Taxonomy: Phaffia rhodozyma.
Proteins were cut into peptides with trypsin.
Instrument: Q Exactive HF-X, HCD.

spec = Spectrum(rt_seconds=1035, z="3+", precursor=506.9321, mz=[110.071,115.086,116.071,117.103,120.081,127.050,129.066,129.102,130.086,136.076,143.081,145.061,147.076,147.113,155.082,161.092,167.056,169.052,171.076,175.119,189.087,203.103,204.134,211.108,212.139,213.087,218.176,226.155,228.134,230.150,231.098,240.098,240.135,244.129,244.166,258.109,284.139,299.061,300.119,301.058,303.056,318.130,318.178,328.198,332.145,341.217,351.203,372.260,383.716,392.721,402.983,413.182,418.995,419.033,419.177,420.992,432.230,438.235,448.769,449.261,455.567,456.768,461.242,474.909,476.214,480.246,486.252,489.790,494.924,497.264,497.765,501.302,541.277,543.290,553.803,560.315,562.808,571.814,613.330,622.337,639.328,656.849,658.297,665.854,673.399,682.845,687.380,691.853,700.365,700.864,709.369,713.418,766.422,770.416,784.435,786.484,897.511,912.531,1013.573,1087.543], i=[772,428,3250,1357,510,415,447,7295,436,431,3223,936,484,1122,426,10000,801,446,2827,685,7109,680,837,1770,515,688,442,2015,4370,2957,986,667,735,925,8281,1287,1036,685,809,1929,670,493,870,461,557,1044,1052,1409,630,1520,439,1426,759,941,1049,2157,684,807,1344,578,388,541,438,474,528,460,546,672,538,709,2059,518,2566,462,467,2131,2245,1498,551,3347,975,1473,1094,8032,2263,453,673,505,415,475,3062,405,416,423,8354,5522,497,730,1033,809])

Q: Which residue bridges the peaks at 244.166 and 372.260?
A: Measured gap 128.094 versus residue mass 128.095: a match to lysine (K).

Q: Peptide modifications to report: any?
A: No modification to report.

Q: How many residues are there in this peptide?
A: It has 13 residues.

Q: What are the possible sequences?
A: TSSTETKPWEKPK
Probability correct: 99%
Alternatives: nothing close

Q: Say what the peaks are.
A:
147.113	y1
244.166	y2
372.260	y3
501.302	y4
687.380	y5
784.435	y6
392.721	y6^2
912.531	y7
456.768	y7^2
1013.573	y8
571.814	y9^2
622.337	y10^2
665.854	y11^2
709.369	y12^2
189.087	b2
129.102	y1-H2O
130.086	y1-NH3
226.155	y2-H2O
766.422	y6-H2O
383.716	y6-H2O^2
562.808	y9-H2O^2
613.330	y10-H2O^2
656.849	y11-H2O^2
700.365	y12-H2O^2
171.076	b2-H2O
258.109	b3-H2O
161.092	a2
203.103	internal TE-CO
212.139	internal TK-H2O
213.087	internal TE-H2O
230.150	internal TK
231.098	internal TE
284.139	internal PW
300.119	internal STE-H2O
318.130	internal STE
332.145	internal TET
413.182	internal PWE
419.177	internal STET
541.277	internal KPWE
700.864	y12-H2O^2 isotope

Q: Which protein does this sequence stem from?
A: rRNA processing protein Rrp5 (A0A0F7SEG1), residues 28 to 40.

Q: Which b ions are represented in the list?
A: b2.